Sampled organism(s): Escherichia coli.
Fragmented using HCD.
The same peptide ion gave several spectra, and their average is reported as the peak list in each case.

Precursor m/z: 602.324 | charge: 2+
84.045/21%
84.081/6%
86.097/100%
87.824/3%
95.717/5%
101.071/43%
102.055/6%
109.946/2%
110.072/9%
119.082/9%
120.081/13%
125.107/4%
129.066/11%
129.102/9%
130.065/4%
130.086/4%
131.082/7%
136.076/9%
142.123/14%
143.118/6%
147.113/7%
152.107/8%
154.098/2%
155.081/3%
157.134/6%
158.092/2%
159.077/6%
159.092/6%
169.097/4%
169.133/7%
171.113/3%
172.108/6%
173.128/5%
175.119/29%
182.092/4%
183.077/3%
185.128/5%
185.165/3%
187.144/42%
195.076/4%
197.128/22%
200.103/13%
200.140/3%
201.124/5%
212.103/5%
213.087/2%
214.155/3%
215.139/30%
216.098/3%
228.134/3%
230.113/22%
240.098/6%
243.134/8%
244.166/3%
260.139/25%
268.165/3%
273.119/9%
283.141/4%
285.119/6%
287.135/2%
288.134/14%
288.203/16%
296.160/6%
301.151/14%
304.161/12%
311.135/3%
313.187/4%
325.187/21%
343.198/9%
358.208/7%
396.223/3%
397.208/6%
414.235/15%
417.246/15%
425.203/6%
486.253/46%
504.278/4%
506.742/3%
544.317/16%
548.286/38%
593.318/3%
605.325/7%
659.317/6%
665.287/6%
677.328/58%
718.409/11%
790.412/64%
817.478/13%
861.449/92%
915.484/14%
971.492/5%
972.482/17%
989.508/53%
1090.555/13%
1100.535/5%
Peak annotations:
- 175.119: y1+
- 304.161: y2+
- 417.246: y3+
- 548.286: y4+
- 677.328: y5+
- 790.412: y6+
- 861.449: y7+
- 989.508: y8+
- 1090.555: y9+
- 215.139: b2+
- 343.198: b3+
- 414.235: b4+
- 158.092: y1-NH3+
- 287.135: y2-NH3+
- 659.317: y5-H2O+
- 971.492: y8-H2O+
- 972.482: y8-NH3+
- 486.253: y8-H2O++
- 197.128: b2-H2O+
- 325.187: b3-H2O+
- 396.223: b4-H2O+
- 397.208: b4-NH3+
- 187.144: a2+
- 593.318: precursor-H2O++
- 157.134: int AL-CO
- 172.108: int QA-CO
- 185.128: int AL
- 200.103: int QA
- 212.103: int TQ-H2O
- 230.113: int TQ
- 243.134: int LE
- 283.141: int TQA-H2O
- 301.151: int TQA
- 313.187: int QAL
- 84.045: imm E-H2O
- 86.097: imm L/I
- 101.071: imm Q
- 102.055: imm E
Candidate: LTQALEMLER (prob. 0.99)
Modified residues: none | Theoretical neutral mass: 1202.6329 Da | Intensity explained: 69% | Source protein: Putative oxidoreductase YgfK (ygfK, Q46811) | Position in protein: 290-299 | Order not shown by the fragments: none